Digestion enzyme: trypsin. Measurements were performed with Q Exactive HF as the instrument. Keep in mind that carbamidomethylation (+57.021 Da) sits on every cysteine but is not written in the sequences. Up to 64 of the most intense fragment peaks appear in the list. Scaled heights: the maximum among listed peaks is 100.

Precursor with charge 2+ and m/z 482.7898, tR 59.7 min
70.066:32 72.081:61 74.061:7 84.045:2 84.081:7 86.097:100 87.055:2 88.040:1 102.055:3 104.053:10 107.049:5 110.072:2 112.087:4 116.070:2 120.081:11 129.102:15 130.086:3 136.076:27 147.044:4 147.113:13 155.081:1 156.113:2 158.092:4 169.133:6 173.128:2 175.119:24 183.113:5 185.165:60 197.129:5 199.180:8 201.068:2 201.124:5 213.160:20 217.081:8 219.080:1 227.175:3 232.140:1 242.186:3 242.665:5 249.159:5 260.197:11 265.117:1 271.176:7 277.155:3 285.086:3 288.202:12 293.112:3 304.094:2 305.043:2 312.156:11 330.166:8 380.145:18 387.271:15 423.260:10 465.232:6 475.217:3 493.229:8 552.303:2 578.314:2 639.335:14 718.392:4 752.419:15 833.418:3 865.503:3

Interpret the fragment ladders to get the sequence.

The neutral mass of the precursor (m/z 482.7898, 2+) is 963.565 Da.

With water plus a proton (19.018) as the starting point, the y ladder from the C-terminus reads:
y1 147.113: +128.095 = K
y2 260.197: +113.084 = L/I
y3 423.260: +163.063 = Y
y4 552.303: +129.043 = E
y5 639.335: +87.032 = S
y6 752.419: +113.084 = L/I
y7 865.503: +113.084 = L/I
MH+ minus the last y ion: 99.07 = V

The peptide comes out as VLLSEYLK, calculated mass 963.564 Da. The mass differences alone cannot distinguish L from I.

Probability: 99%
Peak identities:
L/I immonium	86.10
V immonium	72.08
a2	185.17
Y immonium	136.08
b2	213.16
int. SEY	380.15
y6	752.42
y1-H2O	129.10
y5	639.34
y1	147.11
int. LSE-H2O	312.16
y2	260.20
y3	423.26
int. SE	217.08
int. LSE	330.17
int. LL-CO	199.18
int. LSEY	493.23
K-NH3 immonium	84.08
int. YL-CO	249.16
int. LS	201.12
int. LS-H2O	183.11
int. LL	227.18
int. YL	277.16
E immonium	102.06
y1-NH3	130.09
y7	865.50
int. EY	293.11
y2-H2O	242.19
y4	552.30
int. LS-CO	173.13
E-H2O immonium	84.05
int. EY-CO	265.12